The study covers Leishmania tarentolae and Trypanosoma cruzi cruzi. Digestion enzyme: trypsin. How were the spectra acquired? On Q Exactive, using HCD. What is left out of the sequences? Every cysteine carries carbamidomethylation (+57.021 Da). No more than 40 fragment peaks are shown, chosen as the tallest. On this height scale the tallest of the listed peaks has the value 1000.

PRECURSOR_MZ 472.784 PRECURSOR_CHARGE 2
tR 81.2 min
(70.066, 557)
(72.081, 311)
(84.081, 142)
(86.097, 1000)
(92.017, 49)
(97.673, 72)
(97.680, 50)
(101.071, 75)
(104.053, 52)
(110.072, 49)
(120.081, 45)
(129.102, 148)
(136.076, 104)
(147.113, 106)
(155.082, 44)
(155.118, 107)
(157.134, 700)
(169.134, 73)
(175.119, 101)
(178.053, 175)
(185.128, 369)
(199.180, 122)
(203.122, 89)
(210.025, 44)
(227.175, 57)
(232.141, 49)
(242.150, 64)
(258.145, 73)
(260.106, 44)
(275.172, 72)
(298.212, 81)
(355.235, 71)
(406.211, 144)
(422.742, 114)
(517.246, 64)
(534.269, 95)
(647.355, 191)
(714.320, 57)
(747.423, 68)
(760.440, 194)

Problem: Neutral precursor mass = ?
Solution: 943.553 Da. Working: subtract the proton mass 1.00728 from the m/z, then multiply by 2.

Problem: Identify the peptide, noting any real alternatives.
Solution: ALLLQMQK
Est. probability: 0.99

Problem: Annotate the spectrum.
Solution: {"imm. K-NH3": 84.081, "imm. L/I": 86.097, "imm. Q": 101.071, "imm. M": 104.053, "y1-H2O": 129.102, "y1": 147.113, "a2": 157.134, "b2": 185.128, "internal LL-CO": 199.180, "internal LL": 227.175, "internal LQ": 242.150, "y2-NH3": 258.145, "internal QM": 260.106, "y2": 275.172, "b3": 298.212, "internal LLQ": 355.235, "y3": 406.211, "y4-NH3": 517.246, "y4": 534.269, "y5": 647.355, "y6": 760.440}

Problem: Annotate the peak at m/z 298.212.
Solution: Identity of m/z 298.212: b3 - the first 3 residues (ALL), charge 1+.

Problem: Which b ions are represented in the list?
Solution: b2 and b3.